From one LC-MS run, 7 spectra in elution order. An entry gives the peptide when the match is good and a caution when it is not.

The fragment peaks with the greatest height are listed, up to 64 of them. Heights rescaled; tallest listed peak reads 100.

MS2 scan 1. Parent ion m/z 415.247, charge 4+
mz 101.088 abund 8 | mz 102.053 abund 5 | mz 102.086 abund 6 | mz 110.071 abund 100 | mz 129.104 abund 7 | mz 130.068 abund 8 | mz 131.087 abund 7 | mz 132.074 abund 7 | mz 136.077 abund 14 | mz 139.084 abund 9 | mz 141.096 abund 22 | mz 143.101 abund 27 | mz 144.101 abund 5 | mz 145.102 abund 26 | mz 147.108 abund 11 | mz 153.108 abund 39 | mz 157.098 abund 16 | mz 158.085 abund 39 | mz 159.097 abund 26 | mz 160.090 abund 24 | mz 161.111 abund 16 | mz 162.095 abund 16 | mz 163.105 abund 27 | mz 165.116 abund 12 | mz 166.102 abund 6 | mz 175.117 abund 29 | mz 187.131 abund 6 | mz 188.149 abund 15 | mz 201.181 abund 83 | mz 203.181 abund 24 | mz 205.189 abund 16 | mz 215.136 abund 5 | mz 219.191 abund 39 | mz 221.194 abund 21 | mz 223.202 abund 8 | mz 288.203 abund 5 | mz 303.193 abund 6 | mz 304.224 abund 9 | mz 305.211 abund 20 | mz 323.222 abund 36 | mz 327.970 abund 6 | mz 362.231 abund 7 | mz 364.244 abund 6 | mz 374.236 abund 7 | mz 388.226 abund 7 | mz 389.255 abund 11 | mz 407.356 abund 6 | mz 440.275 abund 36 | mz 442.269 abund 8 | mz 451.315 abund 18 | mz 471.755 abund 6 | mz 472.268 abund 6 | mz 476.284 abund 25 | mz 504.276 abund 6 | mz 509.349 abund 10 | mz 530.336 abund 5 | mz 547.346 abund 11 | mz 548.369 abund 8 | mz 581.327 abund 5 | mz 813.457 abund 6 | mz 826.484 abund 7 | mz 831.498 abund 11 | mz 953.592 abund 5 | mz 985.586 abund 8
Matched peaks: none made
Peptide: no reliable match

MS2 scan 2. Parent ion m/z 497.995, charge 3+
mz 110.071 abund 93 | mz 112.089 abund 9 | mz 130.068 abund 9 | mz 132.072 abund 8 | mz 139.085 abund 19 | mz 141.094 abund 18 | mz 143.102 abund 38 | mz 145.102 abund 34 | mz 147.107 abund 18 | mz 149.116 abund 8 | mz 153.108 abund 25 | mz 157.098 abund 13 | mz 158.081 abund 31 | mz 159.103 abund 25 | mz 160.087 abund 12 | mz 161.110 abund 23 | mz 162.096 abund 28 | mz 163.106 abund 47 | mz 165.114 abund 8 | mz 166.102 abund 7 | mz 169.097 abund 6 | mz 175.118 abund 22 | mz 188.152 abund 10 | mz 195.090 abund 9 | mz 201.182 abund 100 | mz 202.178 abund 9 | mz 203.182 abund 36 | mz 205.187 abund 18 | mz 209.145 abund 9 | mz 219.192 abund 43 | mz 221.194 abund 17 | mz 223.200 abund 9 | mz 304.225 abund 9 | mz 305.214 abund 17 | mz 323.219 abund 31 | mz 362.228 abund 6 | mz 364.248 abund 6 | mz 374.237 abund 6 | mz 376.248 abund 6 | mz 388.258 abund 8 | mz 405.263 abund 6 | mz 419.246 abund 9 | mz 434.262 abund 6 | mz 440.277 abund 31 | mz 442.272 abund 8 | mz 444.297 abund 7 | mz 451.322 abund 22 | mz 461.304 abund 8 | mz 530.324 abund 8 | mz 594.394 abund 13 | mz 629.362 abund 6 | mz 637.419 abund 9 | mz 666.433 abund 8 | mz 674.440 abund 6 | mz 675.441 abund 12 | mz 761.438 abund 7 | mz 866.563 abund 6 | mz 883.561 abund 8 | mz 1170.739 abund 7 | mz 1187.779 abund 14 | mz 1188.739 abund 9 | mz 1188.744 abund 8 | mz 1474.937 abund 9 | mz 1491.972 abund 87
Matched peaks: none made
Peptide: no confident match

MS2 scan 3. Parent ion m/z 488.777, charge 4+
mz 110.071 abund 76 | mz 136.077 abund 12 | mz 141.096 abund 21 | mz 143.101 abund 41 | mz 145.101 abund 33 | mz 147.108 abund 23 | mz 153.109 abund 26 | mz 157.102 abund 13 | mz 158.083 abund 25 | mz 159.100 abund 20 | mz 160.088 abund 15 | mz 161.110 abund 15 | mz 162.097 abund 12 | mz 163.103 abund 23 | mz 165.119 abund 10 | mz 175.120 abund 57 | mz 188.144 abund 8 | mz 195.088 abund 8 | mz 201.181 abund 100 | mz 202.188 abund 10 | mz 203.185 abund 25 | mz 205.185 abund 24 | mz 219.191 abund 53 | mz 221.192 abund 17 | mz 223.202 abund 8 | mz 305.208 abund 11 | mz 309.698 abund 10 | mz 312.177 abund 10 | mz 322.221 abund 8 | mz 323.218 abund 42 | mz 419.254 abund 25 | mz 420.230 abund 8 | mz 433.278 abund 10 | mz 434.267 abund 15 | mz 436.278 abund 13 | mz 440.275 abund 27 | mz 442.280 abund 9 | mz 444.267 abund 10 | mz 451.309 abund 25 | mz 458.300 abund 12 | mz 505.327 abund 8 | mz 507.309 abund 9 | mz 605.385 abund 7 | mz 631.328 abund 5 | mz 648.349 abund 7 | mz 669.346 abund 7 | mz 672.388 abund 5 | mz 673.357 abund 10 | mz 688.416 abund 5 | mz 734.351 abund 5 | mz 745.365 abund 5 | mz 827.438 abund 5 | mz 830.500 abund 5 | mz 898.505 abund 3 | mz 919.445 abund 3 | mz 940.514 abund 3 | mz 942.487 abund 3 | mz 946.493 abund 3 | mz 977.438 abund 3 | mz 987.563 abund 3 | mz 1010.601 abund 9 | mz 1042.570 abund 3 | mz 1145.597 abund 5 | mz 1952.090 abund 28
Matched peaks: none made
Peptide: unidentified

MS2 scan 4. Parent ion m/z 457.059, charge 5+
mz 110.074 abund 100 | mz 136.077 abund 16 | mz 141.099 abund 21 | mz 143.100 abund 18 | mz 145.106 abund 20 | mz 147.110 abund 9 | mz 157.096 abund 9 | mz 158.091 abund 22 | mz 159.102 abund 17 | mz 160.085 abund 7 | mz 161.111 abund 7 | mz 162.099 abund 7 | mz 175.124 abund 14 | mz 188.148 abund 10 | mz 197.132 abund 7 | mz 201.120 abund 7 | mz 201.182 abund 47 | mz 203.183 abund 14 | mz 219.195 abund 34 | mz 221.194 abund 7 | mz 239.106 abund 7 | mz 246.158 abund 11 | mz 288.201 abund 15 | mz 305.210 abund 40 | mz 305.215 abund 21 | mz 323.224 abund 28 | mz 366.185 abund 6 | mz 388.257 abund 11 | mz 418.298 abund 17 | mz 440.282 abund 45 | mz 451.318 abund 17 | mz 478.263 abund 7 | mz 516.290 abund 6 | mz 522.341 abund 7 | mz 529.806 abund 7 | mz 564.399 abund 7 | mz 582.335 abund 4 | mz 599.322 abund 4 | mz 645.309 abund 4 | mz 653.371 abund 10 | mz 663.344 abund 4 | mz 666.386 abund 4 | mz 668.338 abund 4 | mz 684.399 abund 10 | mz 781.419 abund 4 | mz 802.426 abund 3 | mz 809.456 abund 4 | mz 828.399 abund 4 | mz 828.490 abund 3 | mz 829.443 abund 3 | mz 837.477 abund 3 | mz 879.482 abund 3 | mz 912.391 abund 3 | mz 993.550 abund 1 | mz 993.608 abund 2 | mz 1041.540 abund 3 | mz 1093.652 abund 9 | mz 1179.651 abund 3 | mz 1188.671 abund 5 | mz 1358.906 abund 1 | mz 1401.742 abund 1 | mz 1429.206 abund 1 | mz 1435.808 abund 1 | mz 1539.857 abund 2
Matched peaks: none made
Peptide: unassigned

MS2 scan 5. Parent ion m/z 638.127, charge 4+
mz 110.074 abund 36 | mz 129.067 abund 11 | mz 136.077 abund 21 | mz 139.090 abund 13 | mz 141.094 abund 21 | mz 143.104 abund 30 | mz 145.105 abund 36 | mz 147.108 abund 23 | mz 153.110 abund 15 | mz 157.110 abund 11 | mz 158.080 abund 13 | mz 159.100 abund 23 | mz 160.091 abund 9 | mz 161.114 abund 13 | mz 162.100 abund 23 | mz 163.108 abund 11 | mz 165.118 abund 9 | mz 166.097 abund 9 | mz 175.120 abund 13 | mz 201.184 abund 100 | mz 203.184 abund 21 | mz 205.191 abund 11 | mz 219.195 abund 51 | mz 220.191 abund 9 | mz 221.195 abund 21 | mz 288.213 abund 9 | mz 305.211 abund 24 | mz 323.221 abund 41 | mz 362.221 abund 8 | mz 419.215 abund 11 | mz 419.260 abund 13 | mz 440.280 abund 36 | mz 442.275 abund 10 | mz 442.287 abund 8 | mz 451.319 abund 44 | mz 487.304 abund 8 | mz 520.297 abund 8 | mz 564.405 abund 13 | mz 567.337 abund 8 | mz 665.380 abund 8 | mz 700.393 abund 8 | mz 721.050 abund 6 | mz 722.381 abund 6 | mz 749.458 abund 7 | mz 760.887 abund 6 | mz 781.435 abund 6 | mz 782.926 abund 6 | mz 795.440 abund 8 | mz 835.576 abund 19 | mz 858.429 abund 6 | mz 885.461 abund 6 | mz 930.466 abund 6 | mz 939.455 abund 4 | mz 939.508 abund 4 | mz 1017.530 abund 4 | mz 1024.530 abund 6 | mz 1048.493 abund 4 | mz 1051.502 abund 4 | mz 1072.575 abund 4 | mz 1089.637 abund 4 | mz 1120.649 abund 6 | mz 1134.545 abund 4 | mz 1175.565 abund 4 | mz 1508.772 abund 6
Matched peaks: none made
Peptide: unidentified

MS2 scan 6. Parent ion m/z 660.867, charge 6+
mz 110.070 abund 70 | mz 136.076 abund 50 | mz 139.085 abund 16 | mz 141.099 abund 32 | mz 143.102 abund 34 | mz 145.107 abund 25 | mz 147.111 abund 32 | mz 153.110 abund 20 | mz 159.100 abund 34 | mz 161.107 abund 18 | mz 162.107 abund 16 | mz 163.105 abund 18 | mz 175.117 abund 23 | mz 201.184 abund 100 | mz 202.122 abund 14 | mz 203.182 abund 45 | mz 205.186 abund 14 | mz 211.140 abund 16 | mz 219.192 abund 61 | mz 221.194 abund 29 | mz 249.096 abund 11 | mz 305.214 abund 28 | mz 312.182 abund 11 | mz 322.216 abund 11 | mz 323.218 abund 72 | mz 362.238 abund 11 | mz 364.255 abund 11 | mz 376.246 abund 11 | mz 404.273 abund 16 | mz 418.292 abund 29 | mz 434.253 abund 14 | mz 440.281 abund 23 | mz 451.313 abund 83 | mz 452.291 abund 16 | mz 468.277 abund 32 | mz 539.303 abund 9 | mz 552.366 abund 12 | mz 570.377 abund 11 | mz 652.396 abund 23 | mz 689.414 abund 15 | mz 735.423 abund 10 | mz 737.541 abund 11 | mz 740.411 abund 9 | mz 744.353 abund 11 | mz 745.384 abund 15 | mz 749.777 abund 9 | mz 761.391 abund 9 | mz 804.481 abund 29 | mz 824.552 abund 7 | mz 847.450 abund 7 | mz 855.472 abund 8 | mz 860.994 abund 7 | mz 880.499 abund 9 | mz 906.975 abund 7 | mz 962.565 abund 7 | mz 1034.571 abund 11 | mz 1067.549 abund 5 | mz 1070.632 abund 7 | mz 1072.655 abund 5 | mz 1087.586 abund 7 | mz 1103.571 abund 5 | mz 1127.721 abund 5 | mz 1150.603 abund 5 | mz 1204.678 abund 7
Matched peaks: none made
Peptide: no peptide assigned

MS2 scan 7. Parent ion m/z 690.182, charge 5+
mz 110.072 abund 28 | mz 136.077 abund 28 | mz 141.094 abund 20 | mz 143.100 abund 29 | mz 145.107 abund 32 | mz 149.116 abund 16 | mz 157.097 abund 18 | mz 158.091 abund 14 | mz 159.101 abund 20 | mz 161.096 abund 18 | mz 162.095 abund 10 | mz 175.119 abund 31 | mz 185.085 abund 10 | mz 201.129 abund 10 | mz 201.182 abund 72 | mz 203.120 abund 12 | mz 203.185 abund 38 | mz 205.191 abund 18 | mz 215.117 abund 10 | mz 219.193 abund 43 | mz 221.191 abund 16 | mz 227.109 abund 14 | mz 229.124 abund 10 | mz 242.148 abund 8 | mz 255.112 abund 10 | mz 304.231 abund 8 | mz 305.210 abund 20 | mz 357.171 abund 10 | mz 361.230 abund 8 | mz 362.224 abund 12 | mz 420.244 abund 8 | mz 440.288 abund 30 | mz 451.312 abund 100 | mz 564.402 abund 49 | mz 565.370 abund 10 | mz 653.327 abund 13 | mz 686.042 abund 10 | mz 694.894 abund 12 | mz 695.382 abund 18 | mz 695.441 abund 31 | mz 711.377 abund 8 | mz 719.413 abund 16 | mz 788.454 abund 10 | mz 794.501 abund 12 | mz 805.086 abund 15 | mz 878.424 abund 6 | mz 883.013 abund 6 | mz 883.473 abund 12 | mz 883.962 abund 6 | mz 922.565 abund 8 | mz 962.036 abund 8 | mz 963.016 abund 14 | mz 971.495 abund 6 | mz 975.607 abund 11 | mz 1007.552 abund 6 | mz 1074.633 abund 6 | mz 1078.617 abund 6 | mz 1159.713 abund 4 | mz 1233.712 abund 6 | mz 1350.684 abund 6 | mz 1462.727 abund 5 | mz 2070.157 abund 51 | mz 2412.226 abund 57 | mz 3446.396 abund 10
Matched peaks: 305.210 is cleaved tag, 451.312 is y1, 564.402 is y2, 695.441 is y3, 794.501 is y4, 922.565 is y5, 2412.226 is b19
Peptide: [iTRAQ8plex]-EVADEVTRPRPSGEEVLQDIQVMLK[iTRAQ8plex] (good, 90%)
Calculated monoisotopic mass: 3445.8700 Da; Explained intensity: 24%; Taxon: Homo sapiens; Stretches of unproven order: E1-D19

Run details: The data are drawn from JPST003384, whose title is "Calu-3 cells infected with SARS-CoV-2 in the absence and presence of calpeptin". The specimen is from Homo sapiens. Sample details: strain: Calu-3; material: cells. Protease: trypsin. The instrument used was TripleTOF 5600.